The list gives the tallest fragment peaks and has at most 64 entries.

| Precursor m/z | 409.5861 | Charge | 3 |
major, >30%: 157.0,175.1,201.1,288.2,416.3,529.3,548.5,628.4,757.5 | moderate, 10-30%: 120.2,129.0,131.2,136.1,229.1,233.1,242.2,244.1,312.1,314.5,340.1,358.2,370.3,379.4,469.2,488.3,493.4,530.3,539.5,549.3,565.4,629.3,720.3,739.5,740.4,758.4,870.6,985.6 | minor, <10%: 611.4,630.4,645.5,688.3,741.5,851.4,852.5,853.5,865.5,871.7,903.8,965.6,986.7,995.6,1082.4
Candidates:
  IQDIEVLKIR (99%)
Molecular formula: C55H99N15O16
Theoretical neutral mass: 1225.7394 Da
Matched intensity: 58%
Observed mass: 1225.736 Da
Peak identities: y(4) (529.3), y(6) (757.5), y(5) (628.4), y(1) (175.1), y(9)-18(2+) (548.5), y(3) (416.3), y(2) (288.2), y(7) (870.6), y(6)+i (758.4), b(2) (242.2), y(6)-18(2+) (370.3), b(3)-17 (340.1), y(4)+i (530.3), y(5)+i (629.3), y(6)-17 (740.4), y(8)(2+) (493.4), y(6)-18 (739.5), y(8) (985.6), y(6)(2+) (379.4), y(6)-17+i (741.5), y(7)+i (871.7), y(5)-17 (611.4), y(8)+i (986.7), y(7)-17 (853.5)

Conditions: The sample material stems from Mus musculus. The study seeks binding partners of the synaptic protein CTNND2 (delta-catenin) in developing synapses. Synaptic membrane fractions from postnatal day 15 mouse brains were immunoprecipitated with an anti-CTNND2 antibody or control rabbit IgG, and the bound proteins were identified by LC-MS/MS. Conditions of this sample: strain: Swiss; material: brain synaptic membrane fraction; time: postnatal day 15. The protease here was trypsin. The fragmentation method was HCD, and the measurements were made on Orbitrap Fusion. The fragment scans are low resolution (about ±0.5 m/z).